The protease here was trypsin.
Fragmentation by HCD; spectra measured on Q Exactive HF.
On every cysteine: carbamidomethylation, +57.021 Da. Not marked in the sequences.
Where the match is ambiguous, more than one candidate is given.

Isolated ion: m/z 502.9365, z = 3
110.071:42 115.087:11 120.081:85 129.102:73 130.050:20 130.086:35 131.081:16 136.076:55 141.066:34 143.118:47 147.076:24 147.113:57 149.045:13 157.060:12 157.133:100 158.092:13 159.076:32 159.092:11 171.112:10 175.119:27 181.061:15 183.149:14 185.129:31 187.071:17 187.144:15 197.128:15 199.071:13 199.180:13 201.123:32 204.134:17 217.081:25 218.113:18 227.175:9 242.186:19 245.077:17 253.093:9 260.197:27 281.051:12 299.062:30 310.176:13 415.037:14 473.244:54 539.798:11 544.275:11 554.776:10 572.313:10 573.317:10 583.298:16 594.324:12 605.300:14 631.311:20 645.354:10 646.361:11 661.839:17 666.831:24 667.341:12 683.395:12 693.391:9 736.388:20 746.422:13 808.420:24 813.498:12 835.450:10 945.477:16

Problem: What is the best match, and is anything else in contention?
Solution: AILTYHDVGLNYK
Match confidence: secure

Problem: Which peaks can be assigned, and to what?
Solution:
* 147.113 = y1
* 310.176 = y2
* 594.324 = y5
* 693.391 = y6
* 808.420 = y7
* 945.477 = y8
* 473.244 = y8^2
* 554.776 = y9^2
* 605.300 = y10^2
* 661.839 = y11^2
* 185.129 = b2
* 129.102 = y1-18
* 130.086 = y1-17
* 147.076 = y2-17^2
* 157.133 = a2
* 110.071 = imm(H)
* 136.076 = imm(Y)

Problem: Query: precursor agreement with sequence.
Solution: With a calculated m/z of 502.9366, the error comes to -0.1 ppm.

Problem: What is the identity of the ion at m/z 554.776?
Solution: The peak at m/z 554.776 is the ion y9^2, which here means the last 9 residues (YHDVGLNYK), charge 2+.

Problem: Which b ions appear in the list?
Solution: b2.

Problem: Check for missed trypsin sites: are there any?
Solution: No site was missed.